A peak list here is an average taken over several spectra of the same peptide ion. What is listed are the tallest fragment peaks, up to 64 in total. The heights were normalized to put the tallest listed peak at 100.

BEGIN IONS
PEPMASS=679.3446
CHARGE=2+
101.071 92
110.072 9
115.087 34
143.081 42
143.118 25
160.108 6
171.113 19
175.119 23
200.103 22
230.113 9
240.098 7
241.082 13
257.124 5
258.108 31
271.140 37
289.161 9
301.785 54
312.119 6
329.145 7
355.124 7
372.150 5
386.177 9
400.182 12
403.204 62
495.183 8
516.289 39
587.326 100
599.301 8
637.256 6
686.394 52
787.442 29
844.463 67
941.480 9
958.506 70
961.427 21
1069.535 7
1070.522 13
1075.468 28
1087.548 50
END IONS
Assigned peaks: y1 = 175.119; y2 = 289.161; y3 = 403.204; y4 = 516.289; y5 = 587.326; y6 = 686.394; y7 = 787.442; y8 = 844.463; y9 = 958.506; y10 = 1087.548; b2 = 143.081; b3 = 271.140; b4 = 400.182; b11 = 1069.535; y3-NH3 = 386.177; y9-NH3 = 941.480; y10-NH3 = 1070.522; y11-H2O++ = 599.301; a2 = 115.087; int VA-CO = 143.118; int VA = 171.113; int AQ = 200.103; int QE-CO = 230.113; int QE-H2O = 240.098; int QE = 258.108; int AQE = 329.145; int QEN = 372.150; imm Q = 101.071
ID: AAQENGTVAINNR (99%)
Theoretical neutral mass: 1356.6746 Da | Protein: Curli production assembly/transport component CsgG (csgG, P0AEA2) | Order taken from the database: none

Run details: Sample organism: Escherichia coli. Frag. method: HCD.